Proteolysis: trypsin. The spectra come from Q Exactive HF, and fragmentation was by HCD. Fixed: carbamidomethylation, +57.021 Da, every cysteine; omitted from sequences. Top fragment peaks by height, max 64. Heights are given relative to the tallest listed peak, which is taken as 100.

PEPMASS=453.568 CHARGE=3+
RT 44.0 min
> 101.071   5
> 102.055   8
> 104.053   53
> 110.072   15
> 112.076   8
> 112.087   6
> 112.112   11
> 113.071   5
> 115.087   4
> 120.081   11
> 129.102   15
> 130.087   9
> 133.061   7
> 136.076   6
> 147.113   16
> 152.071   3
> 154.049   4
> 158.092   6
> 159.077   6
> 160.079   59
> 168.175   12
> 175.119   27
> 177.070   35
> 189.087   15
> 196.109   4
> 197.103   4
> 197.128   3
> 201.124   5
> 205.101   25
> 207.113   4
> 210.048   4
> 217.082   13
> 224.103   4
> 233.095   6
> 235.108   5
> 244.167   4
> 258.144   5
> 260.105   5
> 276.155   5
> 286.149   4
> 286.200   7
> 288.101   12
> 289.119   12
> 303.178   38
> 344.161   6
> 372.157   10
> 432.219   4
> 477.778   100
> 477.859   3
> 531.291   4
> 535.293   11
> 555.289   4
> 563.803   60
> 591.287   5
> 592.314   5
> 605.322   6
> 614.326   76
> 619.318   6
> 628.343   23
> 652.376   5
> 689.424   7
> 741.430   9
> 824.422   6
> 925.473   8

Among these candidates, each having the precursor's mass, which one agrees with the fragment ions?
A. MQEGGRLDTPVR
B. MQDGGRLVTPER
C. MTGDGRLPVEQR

MTGDGRLPVEQR, labeled C. How many b and y ions match? 3 for A, 3 for B and 11 for C.

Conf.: high
Peak labels:
| m/z | ion |
|---|---|
| 101.071 | imm. Q |
| 102.055 | imm. E |
| 104.053 | imm. M |
| 112.087 | imm. R-NH3 |
| 158.092 | y1-NH3 |
| 159.077 | internal TG |
| 175.119 | y1 |
| 197.128 | internal PV |
| 205.101 | a2 |
| 233.095 | b2 |
| 286.149 | y2-NH3 |
| 303.178 | y2 |
| 432.219 | y3 |
| 477.778 | y8++ |
| 531.291 | y4 |
| 535.293 | y9++ |
| 555.289 | y10-NH3++ |
| 563.803 | y10++ |
| 605.322 | y11-H2O++ |
| 614.326 | y11++ |
| 628.343 | y5 |
| 741.430 | y6 |